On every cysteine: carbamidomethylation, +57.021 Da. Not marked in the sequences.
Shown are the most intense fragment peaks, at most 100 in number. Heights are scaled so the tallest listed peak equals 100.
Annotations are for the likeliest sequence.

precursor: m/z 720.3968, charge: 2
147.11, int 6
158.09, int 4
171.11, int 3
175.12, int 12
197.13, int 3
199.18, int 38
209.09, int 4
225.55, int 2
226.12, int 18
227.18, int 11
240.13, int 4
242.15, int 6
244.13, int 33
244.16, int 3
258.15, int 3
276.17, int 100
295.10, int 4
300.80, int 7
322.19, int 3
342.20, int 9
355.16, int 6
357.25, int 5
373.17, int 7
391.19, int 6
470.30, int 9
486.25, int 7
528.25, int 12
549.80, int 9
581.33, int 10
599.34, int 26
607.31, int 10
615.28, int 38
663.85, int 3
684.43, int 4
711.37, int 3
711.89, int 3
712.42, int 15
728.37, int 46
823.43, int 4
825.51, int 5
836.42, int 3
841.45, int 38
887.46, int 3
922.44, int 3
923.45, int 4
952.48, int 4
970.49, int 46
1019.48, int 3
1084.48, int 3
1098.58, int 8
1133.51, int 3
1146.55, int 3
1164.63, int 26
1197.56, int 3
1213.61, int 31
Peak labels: {"y2": 276.17, "y8": 970.49, "y6": 728.37, "y7": 841.45, "a2": 199.18, "y5": 615.28, "int. DK": 244.13, "y10": 1213.61, "b5": 599.34, "b10": 1164.63, "b6": 712.42, "y4": 528.25, "y1": 175.12, "b2": 227.18, "y10²⁺": 607.31, "b5-H2O": 581.33, "b4": 470.30, "b3": 342.20, "y9²⁺": 549.80, "y9": 1098.58, "int. DKE": 373.17, "int. IDKE": 486.25, "y3": 391.19, "int. DKE-H2O": 355.16, "b7": 825.51, "y7-H2O": 823.43, "y8-H2O": 952.48, "a6": 684.43, "y1-NH3": 158.09, "precursor-NH3²⁺": 711.89, "y11²⁺": 663.85}
Possible peptides:
- LIDKEIISHDTR	99%
Mods: none; Elemental formula: C62H106N18O21; Cleavages seen: 11 of 11; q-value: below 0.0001; Organism: Rattus norvegicus

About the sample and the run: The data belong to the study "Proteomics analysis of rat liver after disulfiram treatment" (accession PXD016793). The sample originates from Rattus norvegicus. Recorded for this sample: strain: Sprague-Dawley; material: liver; treatment: disulfiram; dose: 100 mg/kg body weight; medium: standard diet; time: 12 weeks. Peptides were produced with trypsin as the protease. Spectra were acquired by HCD fragmentation; the instrument was Q Exactive.